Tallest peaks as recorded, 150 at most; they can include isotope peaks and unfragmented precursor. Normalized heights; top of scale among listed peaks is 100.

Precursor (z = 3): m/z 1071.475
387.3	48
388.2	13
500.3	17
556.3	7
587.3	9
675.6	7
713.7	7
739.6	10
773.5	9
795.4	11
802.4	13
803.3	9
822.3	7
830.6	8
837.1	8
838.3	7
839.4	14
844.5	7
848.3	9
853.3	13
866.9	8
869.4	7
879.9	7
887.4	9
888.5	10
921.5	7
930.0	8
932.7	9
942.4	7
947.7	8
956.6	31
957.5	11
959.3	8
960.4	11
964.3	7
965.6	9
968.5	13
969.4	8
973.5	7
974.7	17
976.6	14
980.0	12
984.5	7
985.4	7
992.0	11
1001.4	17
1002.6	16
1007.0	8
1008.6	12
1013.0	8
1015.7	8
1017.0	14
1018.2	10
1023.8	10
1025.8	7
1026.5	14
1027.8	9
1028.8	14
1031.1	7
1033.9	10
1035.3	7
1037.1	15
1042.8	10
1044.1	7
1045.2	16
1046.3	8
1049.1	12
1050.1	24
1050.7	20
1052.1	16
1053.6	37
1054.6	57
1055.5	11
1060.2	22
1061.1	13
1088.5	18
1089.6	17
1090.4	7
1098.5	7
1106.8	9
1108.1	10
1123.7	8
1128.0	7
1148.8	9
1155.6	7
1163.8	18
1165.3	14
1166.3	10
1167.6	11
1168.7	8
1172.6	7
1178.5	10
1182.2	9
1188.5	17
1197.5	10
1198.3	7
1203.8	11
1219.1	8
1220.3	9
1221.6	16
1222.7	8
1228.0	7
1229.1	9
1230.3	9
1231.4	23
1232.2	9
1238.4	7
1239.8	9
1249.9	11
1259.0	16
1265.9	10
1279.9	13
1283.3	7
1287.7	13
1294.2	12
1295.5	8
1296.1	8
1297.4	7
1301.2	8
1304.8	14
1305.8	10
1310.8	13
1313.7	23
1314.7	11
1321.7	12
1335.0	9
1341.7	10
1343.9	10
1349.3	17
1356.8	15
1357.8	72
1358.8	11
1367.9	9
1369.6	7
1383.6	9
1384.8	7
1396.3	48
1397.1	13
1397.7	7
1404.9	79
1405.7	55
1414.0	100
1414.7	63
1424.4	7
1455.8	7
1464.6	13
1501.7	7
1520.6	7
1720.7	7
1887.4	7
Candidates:
1. EC(cam)LEELLNSPDAEAGGMAAMYGTSQSIPDR (prob. 90%)
PTMs: carbamidomethylation on C2
Elemental formula: C132H210N36O51S3
Calculated mass: 3211.4108 Da
Intensity explained: 25%
Measured neutral mass: 3211.403 Da
Order not fixed by the main ion series: E1-L3, E4-L6, P10-D11, E13-A19, P28-R30
Annotation: 387.3 y3+, 388.2 y3+ iso1, 500.3 y4+, 587.3 y5+, 802.4 y7+, 803.3 y7+ iso1, 869.4 b7-H2O+, 887.4 b7+, 921.5 y18++, 942.4 y9-H2O+, 956.6 y19++, 960.4 y9+, 980.0 b19++, 984.5 b8-NH3+, 1001.4 b8+, 1088.5 b9+, 1106.8 y22++, 1123.7 y10+, 1155.6 b22++, 1163.8 y23++, 1167.6 b10-H2O+, 1168.7 b10-H2O+ iso1, 1220.3 y24++, 1249.9 b24++, 1304.8 b25-H2O++, 1313.7 b25++, 1405.7 y27++, 1414.0 b27++

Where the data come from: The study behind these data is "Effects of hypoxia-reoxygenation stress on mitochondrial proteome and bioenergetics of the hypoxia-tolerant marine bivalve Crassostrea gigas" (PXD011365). The analysed material came from Magallana gigas. The proteins had been digested by trypsin. The fragment scans are low resolution (about ±0.5 m/z).